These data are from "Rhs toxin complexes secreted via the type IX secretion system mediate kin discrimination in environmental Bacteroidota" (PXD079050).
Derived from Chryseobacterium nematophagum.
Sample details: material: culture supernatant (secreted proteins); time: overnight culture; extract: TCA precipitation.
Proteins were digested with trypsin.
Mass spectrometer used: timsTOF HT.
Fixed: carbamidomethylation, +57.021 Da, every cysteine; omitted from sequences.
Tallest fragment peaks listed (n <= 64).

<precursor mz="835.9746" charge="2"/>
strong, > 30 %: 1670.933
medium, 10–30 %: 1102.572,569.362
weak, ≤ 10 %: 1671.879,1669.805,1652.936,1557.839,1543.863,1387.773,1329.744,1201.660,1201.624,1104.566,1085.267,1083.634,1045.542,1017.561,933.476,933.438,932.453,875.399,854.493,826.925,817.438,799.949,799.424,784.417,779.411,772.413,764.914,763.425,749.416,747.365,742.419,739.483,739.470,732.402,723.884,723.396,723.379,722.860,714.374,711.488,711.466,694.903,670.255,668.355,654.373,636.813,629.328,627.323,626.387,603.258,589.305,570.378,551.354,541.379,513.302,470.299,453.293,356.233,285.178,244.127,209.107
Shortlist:
#1 ILDKVGIN(deam)YWLAHK, probability 99%
Precursor error: +9.3 ppm; Share of listed intensity explained: 71%; Bond coverage: 9 of 13; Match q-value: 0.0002; Protein match: Alpha-lactalbumin (LALBA, P00711); Position in protein: 114-127; Protein's organism: Bos taurus
Assignments:
  470.299 b4
  551.354 b5-H2O
  569.362 b5
  626.387 b6
  654.373 y5
  714.374 y12-NH3^2+
  739.470 b7
  779.411 y13^2+
  817.438 y6
  854.493 b8
  932.453 y7
  1017.561 b9
  1045.542 y8
  1102.572 y9
  1201.624 y10
  1329.744 y11
  1387.773 b12
  1557.839 y13
  1670.933 prec